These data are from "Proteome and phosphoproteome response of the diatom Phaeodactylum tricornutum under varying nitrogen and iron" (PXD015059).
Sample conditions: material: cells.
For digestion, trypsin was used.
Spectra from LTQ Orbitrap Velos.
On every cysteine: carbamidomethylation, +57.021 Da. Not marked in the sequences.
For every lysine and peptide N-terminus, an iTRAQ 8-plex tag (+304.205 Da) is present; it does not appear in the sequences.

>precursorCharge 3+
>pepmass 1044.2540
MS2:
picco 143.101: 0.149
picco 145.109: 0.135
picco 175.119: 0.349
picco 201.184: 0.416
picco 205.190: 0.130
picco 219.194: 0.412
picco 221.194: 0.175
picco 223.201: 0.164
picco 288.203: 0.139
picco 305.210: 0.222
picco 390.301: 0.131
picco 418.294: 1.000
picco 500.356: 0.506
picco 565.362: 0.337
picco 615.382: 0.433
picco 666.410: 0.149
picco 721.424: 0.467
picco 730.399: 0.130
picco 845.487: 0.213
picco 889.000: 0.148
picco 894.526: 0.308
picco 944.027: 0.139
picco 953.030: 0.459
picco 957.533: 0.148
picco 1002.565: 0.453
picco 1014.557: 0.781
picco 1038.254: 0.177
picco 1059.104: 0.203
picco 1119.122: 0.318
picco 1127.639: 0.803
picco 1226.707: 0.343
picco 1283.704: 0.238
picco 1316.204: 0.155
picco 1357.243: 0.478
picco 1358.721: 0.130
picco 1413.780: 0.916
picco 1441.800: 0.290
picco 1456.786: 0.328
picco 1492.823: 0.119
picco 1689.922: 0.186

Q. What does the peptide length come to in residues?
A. The peptide has 22 residues.

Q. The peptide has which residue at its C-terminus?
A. Arginine, written R.

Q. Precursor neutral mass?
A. In daltons, 3129.740, from (m/z − 1.00728) × 3.

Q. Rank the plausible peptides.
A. LFTIDKDTFSQVLGNLDDLVLR
Certainty: very high
Competing matches: none found

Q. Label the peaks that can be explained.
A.
mz,ion
175.119,y1
288.203,y2
305.210,whole tag
390.301,a1
418.294,b1
500.356,y4
565.362,b2
615.382,y5
666.410,b3
721.424,b7++
730.399,y6
845.487,b9++
889.000,b10++
894.526,b5
944.027,b11-H2O++
953.030,b11++
957.533,y8
1002.565,b12++
1014.557,y9
1038.254,prec-H2O+++
1059.104,b13++
1119.122,y17++
1127.639,y10
1226.707,y11
1283.704,y20++
1316.204,b18++
1357.243,y21++
1413.780,b20-NH3++
1441.800,y13
1689.922,y15

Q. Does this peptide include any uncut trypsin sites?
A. The enzyme failed to cut after K6, giving a count of 1.

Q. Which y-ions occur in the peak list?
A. y1, y2, y4, y5, y6, y8, y9, y10, y11, y13, y15, y17, y20 and y21.

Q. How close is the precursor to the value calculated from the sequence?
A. Error in ppm: -4.3 (calculated m/z 1044.2585).

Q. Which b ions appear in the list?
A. b1, b2, b3, b5, b7, b9, b10, b11, b12, b13 and b18.